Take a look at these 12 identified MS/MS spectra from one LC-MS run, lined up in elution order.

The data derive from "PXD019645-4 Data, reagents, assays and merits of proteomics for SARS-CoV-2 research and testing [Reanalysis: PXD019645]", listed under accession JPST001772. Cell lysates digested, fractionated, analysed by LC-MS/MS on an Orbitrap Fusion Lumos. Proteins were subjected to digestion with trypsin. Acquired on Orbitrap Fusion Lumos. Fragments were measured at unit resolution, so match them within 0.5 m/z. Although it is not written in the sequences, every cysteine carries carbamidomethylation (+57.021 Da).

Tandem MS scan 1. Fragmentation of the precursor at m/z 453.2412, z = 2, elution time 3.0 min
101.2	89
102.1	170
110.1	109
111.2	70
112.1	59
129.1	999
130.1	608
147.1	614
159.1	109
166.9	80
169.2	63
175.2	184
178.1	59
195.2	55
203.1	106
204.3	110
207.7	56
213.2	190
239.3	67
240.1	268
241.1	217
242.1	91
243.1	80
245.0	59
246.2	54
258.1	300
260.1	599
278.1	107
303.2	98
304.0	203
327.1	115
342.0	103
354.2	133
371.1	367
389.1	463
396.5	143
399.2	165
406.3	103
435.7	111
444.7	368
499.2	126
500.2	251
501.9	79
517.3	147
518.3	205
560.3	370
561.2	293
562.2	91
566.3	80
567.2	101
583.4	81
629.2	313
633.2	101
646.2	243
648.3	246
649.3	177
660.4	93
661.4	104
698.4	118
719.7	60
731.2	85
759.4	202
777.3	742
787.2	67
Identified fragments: 129.1 = y1-H2O+, 777.3 = y6+, 147.1 = y1+, 260.1 = y2+, 389.1 = b3+, 629.2 = b5-NH3+, 258.1 = b2+, 240.1 = b2-H2O+, 500.2 = y4-NH3+ or b4-NH3+, 648.3 = y5+, 646.2 = b5+, 517.3 = y4+, 499.2 = b4-H2O+
Ranked matches:
#1 KEMQELK, 0.99
Bond coverage: 5 of 6 | Order taken from the database: Q4-E5

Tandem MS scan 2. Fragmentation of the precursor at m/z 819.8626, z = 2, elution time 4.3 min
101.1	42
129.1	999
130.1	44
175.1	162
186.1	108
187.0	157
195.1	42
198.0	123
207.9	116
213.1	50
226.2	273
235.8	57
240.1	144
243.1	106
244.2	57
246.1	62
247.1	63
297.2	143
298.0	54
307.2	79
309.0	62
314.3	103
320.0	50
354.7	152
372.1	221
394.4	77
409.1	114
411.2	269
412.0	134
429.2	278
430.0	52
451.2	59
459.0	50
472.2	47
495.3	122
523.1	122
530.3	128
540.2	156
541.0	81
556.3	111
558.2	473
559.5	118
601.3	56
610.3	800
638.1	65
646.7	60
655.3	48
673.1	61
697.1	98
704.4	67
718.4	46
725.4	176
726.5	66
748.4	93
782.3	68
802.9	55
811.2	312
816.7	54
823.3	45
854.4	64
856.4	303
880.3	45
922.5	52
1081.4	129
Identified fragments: 610.3 = y5+, 558.2 = b5+, 811.2 = prec-H2O++, 856.4 = y7+, 429.2 = b4+, 411.2 = b4-H2O+, 725.4 = y6+, 175.1 = y1+, 187.0 = b2+, 540.2 = b5-H2O+, 1081.4 = y9+, 530.3 = a5+, 523.1 = y4+, 409.1 = y3+, 782.3 = y13-H2O++, 726.5 = y6+ isotope, 638.1 = b6-NH3+, 246.1 = y2+, 298.0 = b3-NH3+, 655.3 = b6+
Ranked matches:
#1 GEKNEPQMDSNYAR, 0.99
Bond coverage: 11 of 13 | Order taken from the database: G1-E2, K3-N4

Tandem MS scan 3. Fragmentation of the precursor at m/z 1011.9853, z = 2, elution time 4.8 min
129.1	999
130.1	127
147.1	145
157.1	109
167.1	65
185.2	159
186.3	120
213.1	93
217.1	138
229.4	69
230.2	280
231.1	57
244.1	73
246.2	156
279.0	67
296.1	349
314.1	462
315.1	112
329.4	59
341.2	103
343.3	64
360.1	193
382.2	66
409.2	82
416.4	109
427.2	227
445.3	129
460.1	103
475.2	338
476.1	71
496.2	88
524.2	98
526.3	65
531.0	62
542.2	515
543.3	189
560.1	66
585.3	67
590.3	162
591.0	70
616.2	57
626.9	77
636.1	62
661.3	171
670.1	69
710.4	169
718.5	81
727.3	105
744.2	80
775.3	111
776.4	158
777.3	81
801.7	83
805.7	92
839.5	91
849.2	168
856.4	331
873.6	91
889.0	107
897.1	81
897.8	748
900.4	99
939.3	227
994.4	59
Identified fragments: 129.1 = y1-H2O+, 897.8 = y16++, 475.2 = y4+, 230.2 = b2+, 360.1 = y3+, 543.3 = b5+, 661.3 = y6+, 590.3 = y5+, 776.4 = y7+, 246.2 = y2+, 147.1 = y1+, 213.1 = b2-NH3+, 777.3 = y7+ isotope, 626.9 = y11++, 476.1 = y4+ isotope, 526.3 = b5-NH3+, 343.3 = y3-NH3+
Ranked matches:
#1 TKPSELDQGKYDADDNVK, 0.99
Bond coverage: 10 of 17 | Order taken from the database: T1-K2, P3-E5, L6-D7, Q8-Y11

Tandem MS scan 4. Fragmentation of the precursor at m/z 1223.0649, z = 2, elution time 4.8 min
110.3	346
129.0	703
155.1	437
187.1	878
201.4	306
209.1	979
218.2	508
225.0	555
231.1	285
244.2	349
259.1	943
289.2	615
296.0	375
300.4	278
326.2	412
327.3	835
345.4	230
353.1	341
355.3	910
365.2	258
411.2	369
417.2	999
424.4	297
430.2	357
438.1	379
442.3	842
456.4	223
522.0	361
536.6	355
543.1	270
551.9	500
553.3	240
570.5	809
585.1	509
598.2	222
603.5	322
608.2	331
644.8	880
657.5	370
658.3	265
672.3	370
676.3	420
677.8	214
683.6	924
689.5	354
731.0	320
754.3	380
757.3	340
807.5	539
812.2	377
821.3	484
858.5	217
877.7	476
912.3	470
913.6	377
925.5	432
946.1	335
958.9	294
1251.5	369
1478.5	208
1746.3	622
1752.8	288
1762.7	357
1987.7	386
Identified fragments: 683.6 = y6+, 355.3 = y3+, 187.1 = b2+, 442.3 = y4+, 327.3 = b4-H2O+, 570.5 = y5+, 218.2 = y2+, 925.5 = y8+, 1762.7 = b16+, 244.2 = b3+, 110.3 = Imm-H, 424.4 = y4-H2O+, 553.3 = y5-NH3+, 456.4 = b5-H2O+, 677.8 = y12++
Ranked matches:
#1 GEGTEEAECKKDDALELQSHAK, 0.99
Bond coverage: 9 of 21 | Order taken from the database: G1-E2, T4-K10, K11-A14, L15-E16, A21-K22

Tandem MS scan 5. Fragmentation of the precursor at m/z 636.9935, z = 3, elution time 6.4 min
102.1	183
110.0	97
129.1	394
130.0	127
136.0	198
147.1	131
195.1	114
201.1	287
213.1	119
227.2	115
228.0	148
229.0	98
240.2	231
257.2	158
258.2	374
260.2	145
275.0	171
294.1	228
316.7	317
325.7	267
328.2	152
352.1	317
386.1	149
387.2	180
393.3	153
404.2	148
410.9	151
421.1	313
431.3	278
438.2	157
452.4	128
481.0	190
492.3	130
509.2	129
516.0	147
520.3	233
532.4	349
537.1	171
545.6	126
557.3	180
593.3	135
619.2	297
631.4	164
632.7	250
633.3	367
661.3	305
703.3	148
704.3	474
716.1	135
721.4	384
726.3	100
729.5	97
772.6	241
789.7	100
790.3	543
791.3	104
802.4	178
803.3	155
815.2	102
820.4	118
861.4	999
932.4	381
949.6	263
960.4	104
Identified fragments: 861.4 = y7+, 790.3 = y6+, 129.1 = y1-H2O+, 721.4 = b7+, 633.3 = b6-NH3+, 532.4 = y4+, 661.3 = y5+, 431.3 = y7++, 325.7 = b6++, 949.6 = b9+, 520.3 = b5-NH3+, 481.0 = y8++, 387.2 = y3-NH3+, 275.0 = y2+, 537.1 = b5+ or y14+++, 257.2 = y2-H2O+, 438.2 = b4+, 410.9 = b8++, 404.2 = y3+, 703.3 = b7-H2O+, 147.1 = y1+, 545.6 = y9++, 820.4 = b8+, 960.4 = y8+, 791.3 = y6+ isotope, 110.0 = Imm-H
Ranked matches:
#1 QDGHVLAVEVAEEKEQK, 0.99
Bond coverage: 12 of 16 | Order taken from the database: Q1-H4, V5-L6

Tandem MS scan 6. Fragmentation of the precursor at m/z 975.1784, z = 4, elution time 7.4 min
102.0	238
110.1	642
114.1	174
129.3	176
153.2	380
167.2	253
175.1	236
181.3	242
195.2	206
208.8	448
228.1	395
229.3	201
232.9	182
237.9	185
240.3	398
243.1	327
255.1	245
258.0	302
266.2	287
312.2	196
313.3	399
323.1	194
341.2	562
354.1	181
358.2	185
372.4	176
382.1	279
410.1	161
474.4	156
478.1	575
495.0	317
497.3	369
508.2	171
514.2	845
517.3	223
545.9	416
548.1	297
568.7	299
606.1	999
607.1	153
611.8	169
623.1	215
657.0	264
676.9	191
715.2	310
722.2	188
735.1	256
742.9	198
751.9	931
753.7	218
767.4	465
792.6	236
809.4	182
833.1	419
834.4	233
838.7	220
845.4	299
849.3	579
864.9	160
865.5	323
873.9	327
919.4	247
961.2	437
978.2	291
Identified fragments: 606.1 = b5+, 751.9 = y15++, 514.2 = y5+, 110.1 = Imm-H, 849.3 = b7+, 478.1 = b4+, 341.2 = b3+, 313.3 = a3+, 228.1 = b2+, 873.9 = y17++, 568.7 = y12++, 978.2 = b8+, 735.1 = b6+, 175.1 = y1+, 323.1 = b3-H2O+, 809.4 = y16++, 114.1 = b1+, 607.1 = b5+ isotope
Ranked matches:
#1 (+42.01)-ANIHQENEEMEQPMQNGEEDRPLGGGEGHQPAGNR, 0.90
Bond coverage: 14 of 34 | Order taken from the database: E9-E18, R21-L23, G24-Q30, P31-N34

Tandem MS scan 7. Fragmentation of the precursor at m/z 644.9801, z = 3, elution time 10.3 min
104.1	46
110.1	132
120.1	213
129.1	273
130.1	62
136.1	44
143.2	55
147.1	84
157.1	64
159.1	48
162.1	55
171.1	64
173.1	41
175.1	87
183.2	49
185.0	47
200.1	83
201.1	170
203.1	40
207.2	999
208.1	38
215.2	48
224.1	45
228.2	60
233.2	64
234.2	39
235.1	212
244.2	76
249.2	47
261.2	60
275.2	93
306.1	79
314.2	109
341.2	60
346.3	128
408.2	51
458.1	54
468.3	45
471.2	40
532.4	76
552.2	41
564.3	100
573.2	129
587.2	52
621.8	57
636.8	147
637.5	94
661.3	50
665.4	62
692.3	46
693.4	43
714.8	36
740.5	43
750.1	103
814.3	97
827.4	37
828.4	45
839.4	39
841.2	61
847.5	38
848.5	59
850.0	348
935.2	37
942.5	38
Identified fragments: 207.2 = a2+, 850.0 = y14++, 129.1 = y1-H2O+, 120.1 = Imm-F, 235.1 = b2+, 636.8 = y10++ or b10++, 110.1 = Imm-H, 346.3 = y3+, 750.1 = y12++, 814.3 = y13++, 275.2 = y2+, 147.1 = y1+, 306.1 = b3+, 532.4 = y5+, 159.1 = Imm-W, 847.5 = y7+
Ranked matches:
#1 SFAELLHQCWEADAKK, 0.99
Bond coverage: 8 of 15 | Order taken from the database: S1-F2, L5-C9, W10-E11, A12-D13

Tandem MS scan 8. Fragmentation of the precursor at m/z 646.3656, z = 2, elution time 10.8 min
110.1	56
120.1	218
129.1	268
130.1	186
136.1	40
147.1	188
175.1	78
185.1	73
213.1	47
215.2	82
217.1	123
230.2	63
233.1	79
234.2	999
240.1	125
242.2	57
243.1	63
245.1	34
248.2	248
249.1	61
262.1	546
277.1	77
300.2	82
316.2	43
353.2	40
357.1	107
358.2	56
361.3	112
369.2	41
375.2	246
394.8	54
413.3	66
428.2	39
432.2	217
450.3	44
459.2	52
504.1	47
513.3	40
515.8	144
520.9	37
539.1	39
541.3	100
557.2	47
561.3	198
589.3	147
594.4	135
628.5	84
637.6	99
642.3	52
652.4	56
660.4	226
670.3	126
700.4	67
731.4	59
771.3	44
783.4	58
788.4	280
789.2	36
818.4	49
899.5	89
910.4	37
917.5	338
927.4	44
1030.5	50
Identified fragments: 234.2 = a2+, 262.1 = b2+, 917.5 = y8+, 788.4 = y7+, 129.1 = y1-H2O+, 248.2 = y2+, 375.2 = b3+, 660.4 = y6+, 120.1 = Imm-F, 432.2 = y4+, 561.3 = y5+, 147.1 = y1+, 589.3 = y10++, 515.8 = y9++, 361.3 = y3+, 357.1 = b3-H2O+, 637.6 = prec-H2O++, 899.5 = y8-H2O+, 230.2 = y2-H2O+, 731.4 = b6+, 394.8 = y7++, 459.2 = y8++, 642.3 = y6-H2O+, 1030.5 = y9+, 504.1 = b4+, 245.1 = b2-NH3+
Ranked matches:
#1 NFIEKVEALTK, 0.99
Bond coverage: 10 of 10 | Order taken from the database: none

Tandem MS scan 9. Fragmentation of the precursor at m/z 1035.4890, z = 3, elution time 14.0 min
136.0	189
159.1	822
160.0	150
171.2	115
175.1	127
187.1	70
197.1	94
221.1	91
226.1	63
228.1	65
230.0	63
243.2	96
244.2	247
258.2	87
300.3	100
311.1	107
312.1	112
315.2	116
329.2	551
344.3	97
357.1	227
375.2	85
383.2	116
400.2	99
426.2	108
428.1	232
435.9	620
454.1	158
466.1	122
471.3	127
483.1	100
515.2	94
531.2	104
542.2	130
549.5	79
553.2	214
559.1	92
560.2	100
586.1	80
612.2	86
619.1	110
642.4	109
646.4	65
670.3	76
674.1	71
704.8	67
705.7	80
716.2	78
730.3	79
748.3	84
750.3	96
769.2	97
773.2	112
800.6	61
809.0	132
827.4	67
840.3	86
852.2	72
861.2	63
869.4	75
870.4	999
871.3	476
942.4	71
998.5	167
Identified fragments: 870.4 = y8+, 159.1 = Imm-W, 435.9 = y8++, 329.2 = y3+, 871.3 = y8+ isotope, 428.1 = b4+, 357.1 = b3+, 553.2 = y5+, 136.0 = Imm-Y, 998.5 = y10+, 471.3 = y9++, 175.1 = y1+, 466.1 = y4+, 171.2 = b2+, 773.2 = y7+, 312.1 = y3-NH3+, 311.1 = y3-H2O+, 531.2 = a5+, 400.2 = a4+, 559.1 = b5+, 716.2 = y6+
Ranked matches:
#1 LGWAMTSADLNQDGYGDLVVGAPGYSHPGR, 0.90
Bond coverage: 13 of 29 | Order taken from the database: L1-G2, T6-V20, P28-G29

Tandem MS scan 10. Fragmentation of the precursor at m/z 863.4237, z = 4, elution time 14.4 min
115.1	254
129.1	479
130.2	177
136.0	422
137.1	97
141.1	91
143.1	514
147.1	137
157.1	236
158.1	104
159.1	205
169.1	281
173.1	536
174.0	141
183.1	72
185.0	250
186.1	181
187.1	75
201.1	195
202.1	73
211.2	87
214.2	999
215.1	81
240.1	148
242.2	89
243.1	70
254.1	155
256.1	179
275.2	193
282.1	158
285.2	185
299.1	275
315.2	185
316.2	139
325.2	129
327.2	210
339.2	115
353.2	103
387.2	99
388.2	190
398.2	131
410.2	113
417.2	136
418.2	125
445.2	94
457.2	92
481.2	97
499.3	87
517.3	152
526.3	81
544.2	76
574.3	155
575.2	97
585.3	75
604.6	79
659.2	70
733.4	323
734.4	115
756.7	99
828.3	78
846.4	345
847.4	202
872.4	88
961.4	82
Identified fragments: 129.1 = y1-H2O+, 846.4 = y7+, 733.4 = y6+, 847.4 = y7+ isotope, 275.2 = y2+, 388.2 = y3+, 315.2 = a4+, 574.3 = y10++, 517.3 = y4+, 147.1 = y1+, 325.2 = b4-H2O+, 734.4 = y6+ isotope, 141.1 = b2-H2O+, 961.4 = y8+
Ranked matches:
#1 SAALATVNAWAEQTGM(+15.99)KEWLEGEDLSEELKK, 0.90
Bond coverage: 8 of 30 | Order taken from the database: S1-E21, G22-E23, S26-E27

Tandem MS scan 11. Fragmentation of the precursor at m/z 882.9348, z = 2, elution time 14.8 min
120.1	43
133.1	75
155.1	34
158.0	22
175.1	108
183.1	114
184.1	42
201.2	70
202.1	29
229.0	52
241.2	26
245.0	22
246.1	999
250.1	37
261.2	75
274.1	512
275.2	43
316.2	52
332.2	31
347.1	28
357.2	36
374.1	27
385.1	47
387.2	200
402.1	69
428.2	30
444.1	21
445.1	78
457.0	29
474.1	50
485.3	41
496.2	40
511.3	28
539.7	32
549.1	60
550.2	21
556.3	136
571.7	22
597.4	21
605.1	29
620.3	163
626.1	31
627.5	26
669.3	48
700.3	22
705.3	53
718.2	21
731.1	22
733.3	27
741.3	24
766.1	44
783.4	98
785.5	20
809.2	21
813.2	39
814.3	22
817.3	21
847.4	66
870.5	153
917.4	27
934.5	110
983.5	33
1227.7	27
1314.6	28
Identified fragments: 246.1 = a2+, 274.1 = b2+ or y2+, 387.2 = b3+, 620.3 = y5+, 934.5 = y8+, 175.1 = y1+, 133.1 = a1+, 402.1 = y3+, 847.4 = y7+, 549.1 = y4+, 474.1 = b4+, 385.1 = y3-NH3+, 813.2 = b7-H2O+, 917.4 = y8-NH3+, 733.3 = y6+, 700.3 = b6-H2O+, 814.3 = b7-H2O+ isotope, 158.0 = y1-NH3+, 718.2 = b6+, 550.2 = y4+ isotope
Ranked matches:
#1 CLLSDELSNIAM(+15.99)QVR, 0.98
Bond coverage: 10 of 14 | Order taken from the database: C1-L3, D5-E6, Q13-V14

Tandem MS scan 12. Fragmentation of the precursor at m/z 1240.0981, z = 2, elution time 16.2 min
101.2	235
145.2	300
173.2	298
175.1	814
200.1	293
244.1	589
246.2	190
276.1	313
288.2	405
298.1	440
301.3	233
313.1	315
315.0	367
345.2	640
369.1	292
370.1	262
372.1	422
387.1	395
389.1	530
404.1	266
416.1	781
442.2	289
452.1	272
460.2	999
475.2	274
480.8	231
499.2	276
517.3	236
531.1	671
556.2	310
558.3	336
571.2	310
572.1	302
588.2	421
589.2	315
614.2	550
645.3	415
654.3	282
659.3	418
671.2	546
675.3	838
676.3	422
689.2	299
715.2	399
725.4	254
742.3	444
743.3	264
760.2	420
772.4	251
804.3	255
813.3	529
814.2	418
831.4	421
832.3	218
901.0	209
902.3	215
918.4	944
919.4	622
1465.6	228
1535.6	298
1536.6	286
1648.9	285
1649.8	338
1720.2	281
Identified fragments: 460.2 = y4+, 918.4 = y8+, 675.3 = y6+, 175.1 = y1+, 416.1 = b4+, 919.4 = y8+ isotope, 671.2 = b6-H2O+, 389.1 = y3+, 813.3 = b8-H2O+, 742.3 = b7-H2O+, 676.3 = y6+ isotope, 588.2 = y5+, 831.4 = b8+, 760.2 = b7+, 288.2 = y2+, 1649.8 = y15+ isotope, 145.2 = a2+, 689.2 = b6+, 173.2 = b2+, 1535.6 = y14+, 442.2 = y4-H2O+, 1536.6 = y14+ isotope, 1648.9 = y15+, 804.3 = y7+, 301.3 = b3+, 832.3 = b8+ isotope
Ranked matches:
#1 TAQDCLAALAQVFGDNESQATIR, 0.99
Bond coverage: 15 of 22 | Order taken from the database: T1-A2, C5-L6, A10-D15